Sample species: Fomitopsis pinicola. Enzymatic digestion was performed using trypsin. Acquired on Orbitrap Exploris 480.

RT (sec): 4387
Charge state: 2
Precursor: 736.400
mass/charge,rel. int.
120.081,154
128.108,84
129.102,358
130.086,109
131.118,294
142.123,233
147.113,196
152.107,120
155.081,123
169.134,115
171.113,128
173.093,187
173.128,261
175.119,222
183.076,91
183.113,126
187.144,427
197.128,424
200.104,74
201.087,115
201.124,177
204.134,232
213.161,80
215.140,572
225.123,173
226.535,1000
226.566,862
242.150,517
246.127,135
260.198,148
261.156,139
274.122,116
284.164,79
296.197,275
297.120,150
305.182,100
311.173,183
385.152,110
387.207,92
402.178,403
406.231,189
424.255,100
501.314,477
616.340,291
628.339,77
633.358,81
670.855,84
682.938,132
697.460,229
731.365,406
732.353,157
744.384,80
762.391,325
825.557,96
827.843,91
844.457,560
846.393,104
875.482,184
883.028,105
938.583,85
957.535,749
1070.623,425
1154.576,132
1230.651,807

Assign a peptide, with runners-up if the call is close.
{"IQC[+57.0215]ILIDDGLGVR": "99%"}

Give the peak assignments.
y1: 175.119
y5: 501.314
y6: 616.340
y7: 731.365
y8: 844.457
y9: 957.535
y10: 1070.623
y11: 1230.651
b2: 242.150
b3: 402.178
b5: 628.339
y12-H2O^2: 670.855
b2-NH3: 225.123
b3-NH3: 385.152
int C[+57.0215]IL: 387.207

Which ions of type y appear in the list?
y1, y5, y6, y7, y8, y9, y10 and y11.

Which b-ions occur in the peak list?
b2, b3 and b5.

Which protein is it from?
Amidohydrolase-related domain-containing protein (DAEQUDRAFT_745245, A0A165QG42, Daedalea quercina), residues 110 to 122 (shared; other genes: 1).